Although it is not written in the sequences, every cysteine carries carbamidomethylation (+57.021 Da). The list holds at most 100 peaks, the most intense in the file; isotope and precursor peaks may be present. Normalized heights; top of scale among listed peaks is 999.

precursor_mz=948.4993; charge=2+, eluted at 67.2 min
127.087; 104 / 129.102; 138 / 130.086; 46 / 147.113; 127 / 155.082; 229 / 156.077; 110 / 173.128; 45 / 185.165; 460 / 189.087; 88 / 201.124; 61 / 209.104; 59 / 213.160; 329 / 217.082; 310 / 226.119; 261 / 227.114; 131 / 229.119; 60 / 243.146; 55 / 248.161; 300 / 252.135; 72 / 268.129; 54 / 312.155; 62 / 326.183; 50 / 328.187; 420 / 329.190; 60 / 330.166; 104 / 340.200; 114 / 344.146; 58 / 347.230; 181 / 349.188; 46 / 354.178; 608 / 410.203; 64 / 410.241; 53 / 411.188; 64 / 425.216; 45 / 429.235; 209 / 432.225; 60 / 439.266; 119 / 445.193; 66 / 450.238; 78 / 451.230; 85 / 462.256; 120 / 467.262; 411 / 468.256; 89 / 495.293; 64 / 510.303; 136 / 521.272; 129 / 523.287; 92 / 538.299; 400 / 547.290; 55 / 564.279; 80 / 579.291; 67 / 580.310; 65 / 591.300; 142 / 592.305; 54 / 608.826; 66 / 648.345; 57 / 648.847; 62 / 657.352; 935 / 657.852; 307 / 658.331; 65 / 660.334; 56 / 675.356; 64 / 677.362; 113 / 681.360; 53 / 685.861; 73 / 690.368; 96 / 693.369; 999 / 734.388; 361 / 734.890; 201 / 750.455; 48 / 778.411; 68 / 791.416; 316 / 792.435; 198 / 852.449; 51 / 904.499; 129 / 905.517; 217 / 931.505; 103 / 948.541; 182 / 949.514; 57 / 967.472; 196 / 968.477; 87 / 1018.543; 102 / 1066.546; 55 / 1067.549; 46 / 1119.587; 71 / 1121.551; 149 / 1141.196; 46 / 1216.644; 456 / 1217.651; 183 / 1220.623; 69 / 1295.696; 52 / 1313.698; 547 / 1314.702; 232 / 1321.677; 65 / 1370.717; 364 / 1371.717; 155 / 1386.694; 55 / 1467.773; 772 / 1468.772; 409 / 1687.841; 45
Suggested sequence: VLDTPGPPTNITVQ[Deamidated]DVTK [0.99]
Modifications: deamidation on Q14
Chemical formula: C83H138N20O30
Error: -2.5 ppm
Share of listed intensity explained: 61%
Bonds covered: 16 of 17
Protein: Titin (TTN, Q8WZ42)
Precursor neutral mass: 1894.984 Da
Stretches of unproven order: V1-L2
Peak identities: internal PG-CO = 127.09; y1-H2O = 129.10; y1-NH3 = 130.09; y1 = 147.11; internal PG = 155.08; internal TV-CO = 173.13; a2 = 185.17; internal DT-CO = 189.09; internal TV = 201.12; b2 = 213.16; internal DT = 217.08; internal LD = 229.12; y2 = 248.16; internal PGP = 252.14; internal LDT-H2O = 312.16; b3 = 328.19; b3 iso1 = 329.19; internal LDT = 330.17; internal VQ[Deamidated]D = 344.15; y3 = 347.23; internal PGPP = 349.19; internal PPTN = 410.20; b4 = 429.24; internal TVQ[Deamidated]D = 445.19; internal PGPPT = 450.24; y4 = 462.26; internal PPTNI = 523.29; internal PGPPTN = 564.28; y5 = 591.30; y5 iso1 = 592.31; y11++ = 608.83; y12-H2O++ = 648.35; y12-H2O++ iso1 = 648.85; y12++ = 657.35; y12++ iso1 = 657.85; y13++ = 685.86; y6 = 690.37; y14++ = 734.39; y14++ iso1 = 734.89; y7 = 791.42; y8 = 904.50; y9 = 1018.54; y10 = 1119.59; y11 = 1216.64; y11 iso1 = 1217.65; y12-H2O = 1295.70; y12 = 1313.70; y12 iso1 = 1314.70; y13 = 1370.72; y13 iso1 = 1371.72; y14 = 1467.77; y14 iso1 = 1468.77

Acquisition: Species sampled: Homo sapiens. Sample details: clinical group: histologically normal; time: fetal; material: heart; extract: basic reversed-phase peptide fractionation; method: basic reversed-phase fractionation, LTQ Orbitrap Elite; fraction: 02. Proteolysis: trypsin. Ions fragmented via HCD.